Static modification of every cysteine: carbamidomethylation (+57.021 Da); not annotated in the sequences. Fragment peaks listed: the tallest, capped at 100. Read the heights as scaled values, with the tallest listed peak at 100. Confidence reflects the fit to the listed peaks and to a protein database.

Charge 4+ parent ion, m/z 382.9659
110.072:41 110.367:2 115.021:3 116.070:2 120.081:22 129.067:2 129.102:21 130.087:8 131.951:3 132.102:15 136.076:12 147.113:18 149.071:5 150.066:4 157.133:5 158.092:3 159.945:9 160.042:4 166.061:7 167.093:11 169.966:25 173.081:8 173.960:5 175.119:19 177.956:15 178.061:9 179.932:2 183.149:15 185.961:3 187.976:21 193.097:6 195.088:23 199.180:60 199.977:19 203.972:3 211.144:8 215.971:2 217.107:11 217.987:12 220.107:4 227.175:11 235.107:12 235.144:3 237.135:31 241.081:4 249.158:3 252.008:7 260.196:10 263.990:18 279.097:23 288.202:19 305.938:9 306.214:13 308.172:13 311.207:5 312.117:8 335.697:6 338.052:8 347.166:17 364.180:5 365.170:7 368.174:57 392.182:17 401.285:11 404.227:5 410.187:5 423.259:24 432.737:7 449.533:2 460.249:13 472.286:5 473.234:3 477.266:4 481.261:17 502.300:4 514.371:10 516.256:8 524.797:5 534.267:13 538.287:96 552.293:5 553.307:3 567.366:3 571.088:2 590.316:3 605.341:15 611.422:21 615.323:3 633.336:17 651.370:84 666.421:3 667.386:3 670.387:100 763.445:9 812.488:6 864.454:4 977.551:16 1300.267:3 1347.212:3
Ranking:
1) VHMLALGHPILGDR: almost certain
PTMs: none
Molecular formula: C68H113N21O17S
Theoretical neutral mass: 1527.8344 Da
Mass error: +0.1 ppm
Intensity explained: 27%
Bond coverage: 11 of 13
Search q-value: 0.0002
Fragment annotation: y1 (175.119) | y3 (347.166) | y4 (460.249) | y6 (670.387) | y6 2+ (335.697) | y7 2+ (404.227) | y8 2+ (432.737) | y9 (977.551) | y10 2+ (524.797) | y13 3+ (477.266) | b2 (237.135) | b3 (368.174) | b4 (481.261) | b5 (552.293) | y1-NH3 (158.092) | internal LGH (308.172) | imm. H (110.072)

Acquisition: The peptides come from proteins digested with trypsin. MS used: Q Exactive Plus.